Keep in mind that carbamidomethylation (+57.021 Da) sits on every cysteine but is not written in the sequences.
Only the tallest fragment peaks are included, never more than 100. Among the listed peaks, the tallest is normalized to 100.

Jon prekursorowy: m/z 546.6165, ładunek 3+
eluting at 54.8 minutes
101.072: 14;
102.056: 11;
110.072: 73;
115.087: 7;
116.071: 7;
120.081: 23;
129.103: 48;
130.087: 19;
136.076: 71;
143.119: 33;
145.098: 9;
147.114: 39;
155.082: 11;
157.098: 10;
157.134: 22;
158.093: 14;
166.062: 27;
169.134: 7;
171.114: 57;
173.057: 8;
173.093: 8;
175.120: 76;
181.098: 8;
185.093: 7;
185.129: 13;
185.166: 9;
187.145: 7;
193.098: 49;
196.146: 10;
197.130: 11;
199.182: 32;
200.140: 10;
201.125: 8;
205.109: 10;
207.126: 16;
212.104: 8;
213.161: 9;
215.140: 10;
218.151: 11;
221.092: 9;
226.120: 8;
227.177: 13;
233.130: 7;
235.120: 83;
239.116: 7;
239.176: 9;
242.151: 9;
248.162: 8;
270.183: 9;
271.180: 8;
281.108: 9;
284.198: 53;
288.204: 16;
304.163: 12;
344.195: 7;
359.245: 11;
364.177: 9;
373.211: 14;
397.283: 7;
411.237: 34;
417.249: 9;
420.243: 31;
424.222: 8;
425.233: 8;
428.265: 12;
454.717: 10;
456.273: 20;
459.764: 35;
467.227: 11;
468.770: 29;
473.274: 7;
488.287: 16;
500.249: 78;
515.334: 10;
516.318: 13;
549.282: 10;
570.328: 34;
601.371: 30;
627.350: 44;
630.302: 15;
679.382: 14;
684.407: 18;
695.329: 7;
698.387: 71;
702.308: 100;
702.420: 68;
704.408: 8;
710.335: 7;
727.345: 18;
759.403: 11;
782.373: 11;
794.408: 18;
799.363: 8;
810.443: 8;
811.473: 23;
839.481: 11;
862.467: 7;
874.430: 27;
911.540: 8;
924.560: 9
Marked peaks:
y1+	175.120
y2+	288.204
y3+	359.245
y4+	488.287
y5+	601.371
y6+	702.420
y7+	839.481
y7++	420.243
y8++	468.770
b6+	702.308
b7+	799.363
y1-NH3+	158.093
y2-NH3+	271.180
y6-H2O+	684.407
y7-H2O++	411.237
y8-H2O++	459.764
int DLRD	500.249
imm(E)	102.056
imm(H)	110.072
Assignment: SDLRDDPHTIEALR
Confidence: 0.99
Runners-up: -
Modified residues: none
Molecular formula: C68H112N22O25
Monoisotopic mass: 1636.8169 Da
Mass error: +6.6 ppm
Explained intensity: 32%
Backbone bonds with an ion: 8 of 13
Protein: GTP-binding protein RHO1 (RHO1, O42825)
Protein positions: 123-136
Neutral mass: 1636.828 Da

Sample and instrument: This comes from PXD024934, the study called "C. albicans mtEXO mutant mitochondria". Organism of origin: Candida albicans. Sample conditions: material: isolated mitochondria; extract: FASP trypsin digest. The digestion used trypsin. Instrument used: LTQ Orbitrap Elite. Fragmentation used: HCD.